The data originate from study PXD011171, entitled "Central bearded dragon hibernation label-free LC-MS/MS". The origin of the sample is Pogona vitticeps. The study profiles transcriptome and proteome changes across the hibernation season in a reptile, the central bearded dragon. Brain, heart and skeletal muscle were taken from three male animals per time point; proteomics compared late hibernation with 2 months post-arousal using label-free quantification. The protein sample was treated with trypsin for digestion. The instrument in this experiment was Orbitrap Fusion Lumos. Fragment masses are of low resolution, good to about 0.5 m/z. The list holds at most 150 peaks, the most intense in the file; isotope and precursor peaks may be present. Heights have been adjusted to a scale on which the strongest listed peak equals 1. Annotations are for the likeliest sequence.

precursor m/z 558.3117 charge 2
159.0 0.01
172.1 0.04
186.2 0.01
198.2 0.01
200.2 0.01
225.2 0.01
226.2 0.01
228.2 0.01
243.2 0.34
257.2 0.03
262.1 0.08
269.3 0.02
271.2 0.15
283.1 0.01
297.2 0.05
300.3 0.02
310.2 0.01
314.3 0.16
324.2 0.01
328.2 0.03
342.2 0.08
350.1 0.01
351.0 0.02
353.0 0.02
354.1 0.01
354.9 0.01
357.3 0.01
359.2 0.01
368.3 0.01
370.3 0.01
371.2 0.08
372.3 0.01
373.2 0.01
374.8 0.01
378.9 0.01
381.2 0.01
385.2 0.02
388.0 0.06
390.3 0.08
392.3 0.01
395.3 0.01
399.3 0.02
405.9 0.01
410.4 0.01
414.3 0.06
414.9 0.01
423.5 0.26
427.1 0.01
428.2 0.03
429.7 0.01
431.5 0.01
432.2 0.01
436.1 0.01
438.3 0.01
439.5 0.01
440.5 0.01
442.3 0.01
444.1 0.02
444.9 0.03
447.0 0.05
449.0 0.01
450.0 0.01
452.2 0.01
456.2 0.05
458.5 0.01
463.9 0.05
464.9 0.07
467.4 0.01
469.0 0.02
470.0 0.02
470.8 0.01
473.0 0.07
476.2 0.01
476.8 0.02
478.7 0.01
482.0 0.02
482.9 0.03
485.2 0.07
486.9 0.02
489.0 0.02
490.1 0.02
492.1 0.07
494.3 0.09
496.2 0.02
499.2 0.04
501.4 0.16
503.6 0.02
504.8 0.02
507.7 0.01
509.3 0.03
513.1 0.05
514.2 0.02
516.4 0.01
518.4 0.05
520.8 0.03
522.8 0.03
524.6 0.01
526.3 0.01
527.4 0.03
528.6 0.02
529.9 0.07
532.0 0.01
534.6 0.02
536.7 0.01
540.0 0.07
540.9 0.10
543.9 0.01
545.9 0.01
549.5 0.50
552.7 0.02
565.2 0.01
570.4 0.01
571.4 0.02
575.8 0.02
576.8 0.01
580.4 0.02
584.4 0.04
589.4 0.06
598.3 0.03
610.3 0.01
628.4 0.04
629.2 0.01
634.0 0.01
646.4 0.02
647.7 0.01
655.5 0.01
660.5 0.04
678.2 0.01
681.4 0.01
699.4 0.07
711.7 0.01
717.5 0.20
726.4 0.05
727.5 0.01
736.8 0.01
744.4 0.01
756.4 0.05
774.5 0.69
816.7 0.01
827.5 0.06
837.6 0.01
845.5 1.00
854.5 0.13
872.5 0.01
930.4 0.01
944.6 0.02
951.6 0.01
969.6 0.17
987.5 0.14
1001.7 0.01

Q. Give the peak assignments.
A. 262.1 = y(2)+, 390.3 = y(3)+, 518.4 = y(4)+, 589.4 = y(5)+, 660.5 = y(6)+, 717.5 = y(7)+, 774.5 = y(8)+, 845.5 = y(9)+, 423.5 = y(9)++, 529.9 = y(12)++, 172.1 = b(3)+, 271.2 = b(4)+, 342.2 = b(5)+, 399.3 = b(6)+, 456.2 = b(7)+, 527.4 = b(8)+, 598.3 = b(9)+, 726.4 = b(10)+, 854.5 = b(11)+, 969.6 = b(12)+, 699.4 = y(7)-H2O+, 756.4 = y(8)-H2O+, 827.5 = y(9)-H2O+, 509.3 = b(8)-H2O+, 243.2 = a(4)+, 314.3 = a(5)+, 501.4 = y(11)++ or y(4)-NH3+, 549.5 = p-H2O++, 727.5 = b(10)+ iso1

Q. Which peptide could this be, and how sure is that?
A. GGGVAGGAAKKDK (confidence 0.99)

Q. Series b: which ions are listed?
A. b3, b4, b5, b6, b7, b8, b9, b10, b11 and b12.

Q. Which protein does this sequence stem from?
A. Histone H1.10 (H1-10, A0A6J0TZ25), residues 190 to 202.

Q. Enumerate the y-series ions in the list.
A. y2, y3, y4, y5, y6, y7, y8, y9 and y12.